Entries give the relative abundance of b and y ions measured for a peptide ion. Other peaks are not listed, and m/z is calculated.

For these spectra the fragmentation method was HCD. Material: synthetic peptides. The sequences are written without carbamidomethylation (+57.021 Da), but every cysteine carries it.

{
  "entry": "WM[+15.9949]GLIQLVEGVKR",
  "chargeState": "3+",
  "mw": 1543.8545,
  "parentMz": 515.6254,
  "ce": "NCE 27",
  "m_z": [175.119,230.156,294.677,303.214,334.122,344.211,391.143,400.753,402.282,459.304,464.782,504.228,521.324,577.866,588.346,606.377,617.312,679.895,687.415,745.370,800.499,858.454,928.557,1041.641],
  "h": [800,400,600,400,1600,1000,300,700,200,2900,900,500,2000,800,6699,10000,1000,5200,3501,2000,1801,1600,800,300],
  "ann": ["y1","y4²⁺","y5²⁺","y2","b2","y6²⁺","b3","y7²⁺","y3","y4","y8²⁺","b4","y9²⁺","y10²⁺","y5","y11²⁺","b5","y12²⁺","y6","b6","y7","b7","y8","y9"]
}

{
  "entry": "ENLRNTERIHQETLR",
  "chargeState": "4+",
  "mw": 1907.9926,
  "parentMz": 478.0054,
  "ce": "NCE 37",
  "m_z": [175.119,195.129,244.093,288.203,323.680,389.251,392.209,421.890,428.234,464.576,466.248,507.260,507.590,513.278,518.293,526.802,555.976,563.802,591.323,593.991,627.321,632.331,641.847,646.352,696.361,698.868,728.369,760.882,783.411,811.406,857.411,896.495,1126.596],
  "h": [8101,300,600,3701,200,9199,1100,1300,300,400,200,5601,400,800,10000,1100,3899,1100,1000,6099,500,5601,1100,4800,700,1400,300,200,700,200,600,300,200],
  "ann": ["y1","y3²⁺","b2","y2","y5²⁺","y3","y6²⁺","b10³⁺","y10³⁺","b11³⁺","y11³⁺","b8²⁺","b12³⁺","b4","y4","y8²⁺","y13³⁺","b9²⁺","y9²⁺","y14³⁺","b5","b10²⁺","y10²⁺","y5","b11²⁺","y11²⁺","b6","b12²⁺","y6","b13²⁺","b7","y7","b9"]
}

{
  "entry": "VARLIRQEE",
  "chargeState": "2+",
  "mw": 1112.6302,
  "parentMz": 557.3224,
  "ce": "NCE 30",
  "m_z": [148.060,171.113,277.103,327.214,355.245,405.162,419.275,472.270,483.796,507.788,553.382,561.263,674.347,709.483,787.431],
  "h": [2100,2100,900,2700,4099,900,1300,1500,10000,1300,3601,2200,2500,1000,5098],
  "ann": ["y1","b2","y2","b3","b6²⁺","y3","b7²⁺","y7²⁺","b8²⁺","y8²⁺","b5","y4","y5","b6","y6"]
}

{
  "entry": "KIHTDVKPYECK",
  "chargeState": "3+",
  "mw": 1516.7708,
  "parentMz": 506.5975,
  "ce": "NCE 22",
  "m_z": [242.186,307.143,348.655,379.245,411.745,412.702,462.236,570.274,595.320,606.325,638.803,686.340,694.388,695.345,696.302,822.483],
  "h": [294,1177,3235,588,3235,588,10000,883,6470,1471,4119,588,1177,2942,5586,883],
  "ann": ["b2","y2","y5²⁺","b3","b7²⁺","y6²⁺","y7²⁺","y9²⁺","b5","b10²⁺","y10²⁺","b11²⁺","b6","y11²⁺","y5","b7"]
}

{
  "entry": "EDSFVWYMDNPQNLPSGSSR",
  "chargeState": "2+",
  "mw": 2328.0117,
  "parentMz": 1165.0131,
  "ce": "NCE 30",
  "m_z": [175.119,262.151,332.109,349.183,406.204,479.177,578.246,590.289,703.373,764.325,783.354,817.416,927.388,1042.528,1156.571,1271.597,1402.638,1565.701,1751.781],
  "h": [800,200,700,200,400,1000,1000,10000,2500,700,200,1100,800,5098,2200,2300,2700,2500,1500],
  "ann": ["y1","y2","b3","y3","y4","b4","b5","y6","y7","b6","y14²⁺","y8","b7","y10","y11","y12","y13","y14","y15"]
}

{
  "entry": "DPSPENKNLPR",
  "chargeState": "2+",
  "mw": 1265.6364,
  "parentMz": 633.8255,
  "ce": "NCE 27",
  "m_z": [213.087,272.172,300.119,484.270,499.299,527.786,576.312,627.394,741.437,967.532,1054.564],
  "h": [200,200,300,2800,200,1300,10000,100,200,900,200],
  "ann": ["b2","y2","b3","y8²⁺","y4","y9²⁺","y10²⁺","y5","y6","y8","y9"]
}

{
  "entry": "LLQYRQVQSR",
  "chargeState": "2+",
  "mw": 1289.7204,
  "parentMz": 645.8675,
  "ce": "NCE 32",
  "m_z": [175.119,227.175,262.151,355.234,390.210,468.754,489.278,532.783,617.337,674.398,901.525,1029.584,1116.616],
  "h": [10000,5903,4099,2295,3770,1476,2295,4263,9673,1968,5244,5083,5244],
  "ann": ["y1","b2","y2","b3","y3","y7²⁺","y4","y8²⁺","y5","b5","b7","b8","b9"]
}